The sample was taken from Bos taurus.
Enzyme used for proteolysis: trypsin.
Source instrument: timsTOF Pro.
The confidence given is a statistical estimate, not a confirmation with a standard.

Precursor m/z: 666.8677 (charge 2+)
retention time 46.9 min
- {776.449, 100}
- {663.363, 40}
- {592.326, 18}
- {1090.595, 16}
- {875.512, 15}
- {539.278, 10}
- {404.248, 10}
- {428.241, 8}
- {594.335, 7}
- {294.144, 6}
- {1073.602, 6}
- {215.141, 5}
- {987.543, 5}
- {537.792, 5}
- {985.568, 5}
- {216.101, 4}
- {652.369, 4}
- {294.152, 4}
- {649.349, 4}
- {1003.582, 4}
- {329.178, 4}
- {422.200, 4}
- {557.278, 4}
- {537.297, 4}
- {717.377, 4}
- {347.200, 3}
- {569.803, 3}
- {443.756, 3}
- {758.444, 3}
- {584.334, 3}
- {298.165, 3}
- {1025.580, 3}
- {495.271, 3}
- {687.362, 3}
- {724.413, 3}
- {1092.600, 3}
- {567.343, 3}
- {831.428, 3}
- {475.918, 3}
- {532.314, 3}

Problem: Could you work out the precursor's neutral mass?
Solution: The value is 1331.721 Da, the product of (m/z − 1.00728) and 2.

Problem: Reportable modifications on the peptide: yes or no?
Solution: The answer is no.

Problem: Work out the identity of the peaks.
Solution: y4 (404.248), y6 (592.326), y7 (663.363), y8 (776.449), y9 (875.512), y10 (1003.582), y11 (1090.595), y8-H2O (758.444), y10-H2O (985.568), y11-NH3²⁺ (537.297), b5-H2O (539.278), b6-H2O (652.369), a2 (215.141), internal ISQ (329.178)

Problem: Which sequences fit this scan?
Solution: EISQVLATSGSLK, 0.99

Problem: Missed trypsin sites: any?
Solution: None were missed.

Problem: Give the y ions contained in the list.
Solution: y4, y6, y7, y8, y9, y10 and y11.

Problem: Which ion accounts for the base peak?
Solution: You are looking at y8 at m/z 776.449, which corresponds to the last 8 residues (LATSGSLK), charge 1+.